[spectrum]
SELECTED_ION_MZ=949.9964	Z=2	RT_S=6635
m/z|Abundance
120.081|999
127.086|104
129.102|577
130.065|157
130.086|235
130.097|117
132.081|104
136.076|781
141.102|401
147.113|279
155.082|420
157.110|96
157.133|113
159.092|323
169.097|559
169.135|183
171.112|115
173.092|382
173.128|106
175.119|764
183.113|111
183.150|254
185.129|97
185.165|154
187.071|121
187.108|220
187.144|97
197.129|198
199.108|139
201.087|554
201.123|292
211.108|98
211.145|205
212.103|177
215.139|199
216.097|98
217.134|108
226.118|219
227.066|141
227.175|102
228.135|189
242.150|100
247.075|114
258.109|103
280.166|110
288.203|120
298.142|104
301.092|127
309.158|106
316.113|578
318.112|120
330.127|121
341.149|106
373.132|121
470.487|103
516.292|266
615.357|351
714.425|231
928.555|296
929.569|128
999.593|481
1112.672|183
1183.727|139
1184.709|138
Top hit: AEDVDGEALATLVVNNIR
Match confidence: confident
PTMs: none | Elemental formula: C80H135N23O30 | Calculated mass: 1897.9745 Da | Mass error: +2.0 ppm | Intensity explained: 31% | Cleavage: one end was not made by the enzyme
Explained peaks: y1-H2O = 157.11, a2 = 173.09, y1 = 175.12, b2 = 201.09, internal-GEA = 258.11, y2 = 288.20, b3 = 316.11, internal-DVD = 330.13, internal-DGEA = 373.13, y4 = 516.29, y5 = 615.36, y6 = 714.43, y8 = 928.56, y9 = 999.59, y10 = 1112.67

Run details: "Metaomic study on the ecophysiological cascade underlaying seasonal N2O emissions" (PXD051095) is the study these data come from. Experimental condition: organism: wastewater treatment plant microbial community; extract: total protein, tryptic peptides. Cleavage enzyme: trypsin. Tandem mass spectra were obtained on Q Exactive Plus by means of HCD fragmentation.